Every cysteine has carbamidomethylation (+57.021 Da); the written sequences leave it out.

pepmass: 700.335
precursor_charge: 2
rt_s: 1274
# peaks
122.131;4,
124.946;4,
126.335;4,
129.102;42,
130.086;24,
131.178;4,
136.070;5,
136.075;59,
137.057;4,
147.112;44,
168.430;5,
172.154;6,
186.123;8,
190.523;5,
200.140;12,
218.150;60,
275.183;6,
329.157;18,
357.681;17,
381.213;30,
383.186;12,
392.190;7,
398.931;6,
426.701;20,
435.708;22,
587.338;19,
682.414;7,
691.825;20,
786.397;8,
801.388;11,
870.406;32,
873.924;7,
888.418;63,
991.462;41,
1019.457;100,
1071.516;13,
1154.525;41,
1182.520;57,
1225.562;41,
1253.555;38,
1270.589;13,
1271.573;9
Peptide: RGDIGNTSSMYAK (confidence 99%)
Mods: none | Molecular formula: C57H94N18O21S | Calculated monoisotopic mass: 1398.6562 Da | Share of listed intensity explained: 83% | Cleavages seen: 7 of 12 | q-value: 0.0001 | Precursor neutral mass: 1398.655 Da
Ions assigned: 147.11 [y1]; 218.15 [y2]; 381.21 [y3]; 1071.52 [y10]; 329.16 [b3]; 357.68 [b7²⁺]; 801.39 [b8]; 888.42 [b9]; 1019.46 [b10]; 1182.52 [b11]; 1253.56 [b12]; 129.10 [y1-H2O]; 130.09 [y1-NH3]; 200.14 [y2-H2O]; 1225.56 [y12-H2O]; 392.19 [b8-H2O²⁺]; 870.41 [b9-H2O]; 435.71 [b9-H2O²⁺]; 991.46 [a10]; 1154.53 [a11]; 691.83 [p-NH3²⁺]; 136.08 [immonium Y]

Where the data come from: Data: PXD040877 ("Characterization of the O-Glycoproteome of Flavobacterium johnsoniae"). Species sampled: Flavobacterium johnsoniae UW101. Conditions of this sample: strain: UW101; extract: SDS-PAGE gel bands, trypsin digest. Digestion protease: trypsin. Measurements were performed with Orbitrap Fusion Lumos as the instrument.